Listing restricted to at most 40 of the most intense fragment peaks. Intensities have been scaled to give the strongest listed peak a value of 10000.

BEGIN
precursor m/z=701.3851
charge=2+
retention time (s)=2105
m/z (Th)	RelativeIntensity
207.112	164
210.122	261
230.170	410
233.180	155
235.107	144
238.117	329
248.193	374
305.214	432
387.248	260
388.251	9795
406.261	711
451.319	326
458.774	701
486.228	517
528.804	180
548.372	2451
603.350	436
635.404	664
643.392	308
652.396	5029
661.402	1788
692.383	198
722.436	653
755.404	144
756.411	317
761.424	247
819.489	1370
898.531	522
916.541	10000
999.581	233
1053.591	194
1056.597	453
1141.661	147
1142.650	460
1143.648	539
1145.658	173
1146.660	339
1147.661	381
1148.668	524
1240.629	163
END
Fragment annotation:
mz,ion
451.319,y1 +K(+304.21)
548.372,y2 +P
635.404,y3 +S
722.436,y4 +S
819.489,y5 +P
916.541,y6 +P
458.774,y6^2
486.228,b1 +(+304.21)-T(+79.97)
898.531,y6-H2O
652.396,p-H3PO4^2
692.383,p-H2O^2
305.214,tag ion
Rank 1: (+304.21)-T(+79.97)PPSSPK(+304.21), firm
Molecular formula: C47[13C]14H103N10[15N]4O20P | Precursor mass error: -0.4 ppm | Matched intensity: 54% | Neutral mass: 1400.756 Da | Order taken from the database: none

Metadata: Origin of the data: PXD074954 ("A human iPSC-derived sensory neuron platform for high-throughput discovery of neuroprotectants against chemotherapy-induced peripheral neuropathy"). Sampled organism(s): Homo sapiens. SDS lysis, reduction/alkylation, methanol/chloroform precipitation, Lys-C/trypsin digestion, Fe-NTA phosphopeptide enrichment, TMTpro 18plex labelling, high-pH reversed-phase fractionation into 24 fractions, LC-MS/MS on Orbitrap Ascend. Conditions of this sample: run type: fraction series; extract: Fe-NTA phosphopeptide enrichment; fraction: 18. Protease: trypsin. Fragment spectra were generated by HCD and measured on Orbitrap Ascend.